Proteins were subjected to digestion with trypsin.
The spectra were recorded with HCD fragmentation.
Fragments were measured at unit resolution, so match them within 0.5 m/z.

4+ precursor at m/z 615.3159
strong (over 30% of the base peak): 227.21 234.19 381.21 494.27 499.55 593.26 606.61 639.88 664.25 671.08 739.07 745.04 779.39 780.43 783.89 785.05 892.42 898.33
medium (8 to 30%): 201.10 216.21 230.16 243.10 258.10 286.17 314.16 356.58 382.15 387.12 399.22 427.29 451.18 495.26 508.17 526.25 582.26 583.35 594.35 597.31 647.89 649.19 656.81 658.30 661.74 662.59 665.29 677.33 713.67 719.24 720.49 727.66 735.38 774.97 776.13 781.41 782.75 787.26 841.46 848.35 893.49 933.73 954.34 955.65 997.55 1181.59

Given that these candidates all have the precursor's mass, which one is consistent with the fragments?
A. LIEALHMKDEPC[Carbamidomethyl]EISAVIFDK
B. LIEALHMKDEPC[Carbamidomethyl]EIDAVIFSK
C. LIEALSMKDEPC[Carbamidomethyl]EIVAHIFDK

Answer: B
Count of matched b and y ions: 14 for A, 20 for B and 8 for C.

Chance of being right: 98%
Ions assigned: y7 = 779.39; y3 = 381.21; y4 = 494.27; b2 = 227.21; y2 = 234.19; y6 = 664.25; y7 isotope = 780.43; y19+++ = 745.04; y5 = 593.26; b13++ = 783.89; b15++ = 898.33; y8 = 892.42; a4 = 399.22; y3 isotope = 382.15; y4 isotope = 495.26; b12++ = 719.24; y8 isotope = 893.49; b4 = 427.29; y6 isotope = 665.29; b9++ = 526.25; b13-H2O++ = 774.97; b16++ = 933.73; y10 = 1181.59; b6 = 677.33; y5 isotope = 594.35